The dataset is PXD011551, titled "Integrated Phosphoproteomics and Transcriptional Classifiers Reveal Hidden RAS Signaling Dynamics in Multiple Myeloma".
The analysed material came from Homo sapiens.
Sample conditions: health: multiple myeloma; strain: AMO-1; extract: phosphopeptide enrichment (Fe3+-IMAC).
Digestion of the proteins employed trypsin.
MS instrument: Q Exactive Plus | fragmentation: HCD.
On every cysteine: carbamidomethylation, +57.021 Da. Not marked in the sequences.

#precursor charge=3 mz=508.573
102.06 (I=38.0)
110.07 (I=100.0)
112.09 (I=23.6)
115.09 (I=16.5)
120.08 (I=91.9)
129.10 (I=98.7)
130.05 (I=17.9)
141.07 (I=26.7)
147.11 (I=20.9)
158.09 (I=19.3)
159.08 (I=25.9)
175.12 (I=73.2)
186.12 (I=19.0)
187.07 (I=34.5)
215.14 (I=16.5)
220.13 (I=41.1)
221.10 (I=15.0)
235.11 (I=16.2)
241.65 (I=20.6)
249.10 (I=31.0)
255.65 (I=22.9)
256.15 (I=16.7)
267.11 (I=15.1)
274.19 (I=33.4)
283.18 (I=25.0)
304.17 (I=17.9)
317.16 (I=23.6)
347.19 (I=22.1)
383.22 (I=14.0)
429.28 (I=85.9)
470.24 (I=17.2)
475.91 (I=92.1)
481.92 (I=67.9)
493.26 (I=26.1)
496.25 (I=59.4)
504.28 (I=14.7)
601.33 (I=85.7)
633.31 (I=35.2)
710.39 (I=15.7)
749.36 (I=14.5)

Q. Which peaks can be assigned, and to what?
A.
y1	175.12
y4	496.25
y5	633.31
y5 2+	317.16
y1-NH3	158.09
b4-H3PO4 2+	220.13
b5-H3PO4 2+	255.65
b6-H3PO4 2+	304.17
precursor-H3PO4 3+	475.91
imm. H	110.07
imm. R-NH3	112.09
imm. F	120.08

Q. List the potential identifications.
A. RRGS[Phospho]APWHSFSR
Certainty: confident, 99%

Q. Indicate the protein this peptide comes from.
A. Very large A-kinase anchor protein (CRYBG3, Q68DQ2), residues 6 to 17.